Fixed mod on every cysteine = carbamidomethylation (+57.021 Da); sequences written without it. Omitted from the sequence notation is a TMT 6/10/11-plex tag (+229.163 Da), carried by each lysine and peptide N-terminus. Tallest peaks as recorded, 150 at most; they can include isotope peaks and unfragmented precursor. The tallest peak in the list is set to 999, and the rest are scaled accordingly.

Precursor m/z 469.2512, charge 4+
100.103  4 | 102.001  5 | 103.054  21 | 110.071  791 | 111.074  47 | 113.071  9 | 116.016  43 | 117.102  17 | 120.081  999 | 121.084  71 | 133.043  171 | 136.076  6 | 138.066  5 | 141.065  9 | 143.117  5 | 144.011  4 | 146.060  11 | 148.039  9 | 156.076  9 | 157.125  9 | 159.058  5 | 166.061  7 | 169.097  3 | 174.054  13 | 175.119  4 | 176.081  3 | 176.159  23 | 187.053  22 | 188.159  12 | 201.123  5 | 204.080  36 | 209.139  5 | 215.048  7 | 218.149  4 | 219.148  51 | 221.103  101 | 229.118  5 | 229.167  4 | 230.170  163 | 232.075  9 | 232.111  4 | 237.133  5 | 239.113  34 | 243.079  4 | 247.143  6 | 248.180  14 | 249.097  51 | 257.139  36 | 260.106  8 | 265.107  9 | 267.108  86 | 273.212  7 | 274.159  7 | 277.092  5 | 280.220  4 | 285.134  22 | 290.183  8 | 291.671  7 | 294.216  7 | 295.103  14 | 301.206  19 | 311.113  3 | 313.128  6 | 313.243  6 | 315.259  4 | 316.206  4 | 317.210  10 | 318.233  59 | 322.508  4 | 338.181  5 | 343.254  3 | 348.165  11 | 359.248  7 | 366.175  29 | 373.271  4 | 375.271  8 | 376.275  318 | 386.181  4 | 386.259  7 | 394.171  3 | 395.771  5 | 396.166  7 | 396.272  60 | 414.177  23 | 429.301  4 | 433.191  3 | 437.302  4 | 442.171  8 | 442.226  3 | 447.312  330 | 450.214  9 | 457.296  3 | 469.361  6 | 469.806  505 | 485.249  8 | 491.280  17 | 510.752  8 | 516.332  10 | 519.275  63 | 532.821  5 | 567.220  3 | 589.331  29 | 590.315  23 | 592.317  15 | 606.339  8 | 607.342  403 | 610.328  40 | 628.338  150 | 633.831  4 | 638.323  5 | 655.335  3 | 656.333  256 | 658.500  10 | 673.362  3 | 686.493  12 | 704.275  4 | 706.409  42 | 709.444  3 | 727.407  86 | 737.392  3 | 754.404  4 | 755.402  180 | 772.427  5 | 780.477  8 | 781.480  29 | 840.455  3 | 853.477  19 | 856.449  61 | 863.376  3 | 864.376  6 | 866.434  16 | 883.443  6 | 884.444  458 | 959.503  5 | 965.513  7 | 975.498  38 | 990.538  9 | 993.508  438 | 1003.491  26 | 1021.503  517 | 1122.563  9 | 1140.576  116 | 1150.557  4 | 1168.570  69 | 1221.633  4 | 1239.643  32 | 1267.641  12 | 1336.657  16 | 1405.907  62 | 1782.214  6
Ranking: {"AW(+31.99)HVEHFVCAK": 0.90}
PTMs: dioxidation on W2 | Molecular formula: C80[13C]8H130N20[15N]2O21S | Share of listed intensity explained: 81% | Backbone bonds with an ion: 10 of 10 | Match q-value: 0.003 | Protein match: LIM domain-containing protein (NEMVEDRAFT_v1g160257, A7RLT9) | Location: 223-233
Peak labels:
* 110.07 = immonium H
* 111.07 = immonium H M+1
* 120.08 = immonium F
* 121.08 = immonium F M+1
* 133.04 = immonium C(cam)
* 201.12 = internal-VE-28
* 204.08 = internal-CA-28
* 209.14 = internal-HV-28
* 219.15 = internal-FV-28
* 229.12 = internal-VE
* 230.17 = cleaved tag
* 232.08 = internal-CA
* 232.11 = internal-VC-28
* 237.13 = internal-HV
* 239.11 = internal-EH-28
* 247.14 = internal-FV
* 249.10 = internal-EH-18
* 257.14 = internal-HF-28
* 260.11 = internal-VC
* 267.11 = internal-EH
* 273.21 = a1
* 285.13 = internal-HF
* 301.21 = b1
* 348.17 = internal-HVE-18
* 359.25 = y1-17
* 366.18 = internal-HVE
* 376.28 = y1
* 396.17 = internal-EHF-18
* 414.18 = internal-EHF
* 429.30 = y2-18
* 447.31 = y2
* 491.28 = a2
* 519.28 = b2
* 589.33 = y3-18
* 590.32 = y3-17
* 607.34 = y3
* 628.34 = a3
* 638.32 = b3-18
* 656.33 = b3
* 706.41 = y4
* 727.41 = a4
* 737.39 = b4-18
* 755.40 = b4
* 853.48 = y5
* 856.45 = a5
* 866.43 = b5-18
* 884.44 = b5
* 990.54 = y6
* 993.51 = a6
* 1003.49 = b6-18
* 1021.50 = b6
* 1140.58 = a7
* 1150.56 = b7-18
* 1168.57 = b7
* 1239.64 = a8
* 1267.64 = b8

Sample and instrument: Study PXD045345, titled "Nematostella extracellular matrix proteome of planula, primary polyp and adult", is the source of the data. Sample from Nematostella vectensis. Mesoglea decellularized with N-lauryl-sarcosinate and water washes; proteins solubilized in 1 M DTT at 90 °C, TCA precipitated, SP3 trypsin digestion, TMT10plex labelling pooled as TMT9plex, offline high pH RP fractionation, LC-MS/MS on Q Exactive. Recorded for this sample: material: decellularized mesoglea (extracellular matrix). The proteins were cleaved with trypsin. The data come from Q Exactive.